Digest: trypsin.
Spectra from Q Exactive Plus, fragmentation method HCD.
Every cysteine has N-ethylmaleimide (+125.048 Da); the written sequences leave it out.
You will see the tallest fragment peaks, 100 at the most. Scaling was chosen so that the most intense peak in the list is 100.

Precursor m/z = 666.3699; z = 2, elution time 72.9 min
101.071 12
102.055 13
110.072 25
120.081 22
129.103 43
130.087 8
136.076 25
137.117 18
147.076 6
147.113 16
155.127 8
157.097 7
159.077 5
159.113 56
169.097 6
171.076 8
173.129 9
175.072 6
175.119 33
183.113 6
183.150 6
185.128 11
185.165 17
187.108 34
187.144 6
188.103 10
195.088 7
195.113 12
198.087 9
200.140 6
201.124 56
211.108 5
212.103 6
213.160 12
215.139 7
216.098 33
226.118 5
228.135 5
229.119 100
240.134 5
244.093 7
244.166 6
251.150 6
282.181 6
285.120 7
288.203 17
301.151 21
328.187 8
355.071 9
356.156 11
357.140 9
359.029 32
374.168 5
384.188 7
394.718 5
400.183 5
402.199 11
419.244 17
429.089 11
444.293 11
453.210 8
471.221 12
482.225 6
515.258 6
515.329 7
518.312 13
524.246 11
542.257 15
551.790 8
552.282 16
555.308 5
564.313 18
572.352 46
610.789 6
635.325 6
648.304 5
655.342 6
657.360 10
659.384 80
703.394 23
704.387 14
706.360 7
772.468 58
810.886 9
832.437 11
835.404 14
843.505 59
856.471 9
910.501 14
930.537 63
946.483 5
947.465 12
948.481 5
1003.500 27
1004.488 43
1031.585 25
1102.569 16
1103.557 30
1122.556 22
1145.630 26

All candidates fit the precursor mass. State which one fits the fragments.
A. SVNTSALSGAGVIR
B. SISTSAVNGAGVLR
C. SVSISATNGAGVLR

A fits best.

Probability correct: 99%
Peak labels: 175.119 y1 +R; 288.203 y2 +I; 444.293 y4 +GV; 515.329 y5 +A; 572.352 y6 +G; 659.384 y7 +S; 772.468 y8 +L; 843.505 y9 +A; 930.537 y10 +S; 1031.585 y11 +T; 1145.630 y12 +N; 187.108 b2 +SV; 301.151 b3 +N; 402.199 b4 +T; 564.313 y12-18^2+; 169.097 b2-18; 384.188 b4-18; 471.221 b5-18; 542.257 b6-18; 655.342 b7-18; 159.113 a2; 657.360 p-18^2+; 198.087 int(SGA-18); 216.098 int(SGA); 228.135 int(AGV); 374.168 int(NTSA)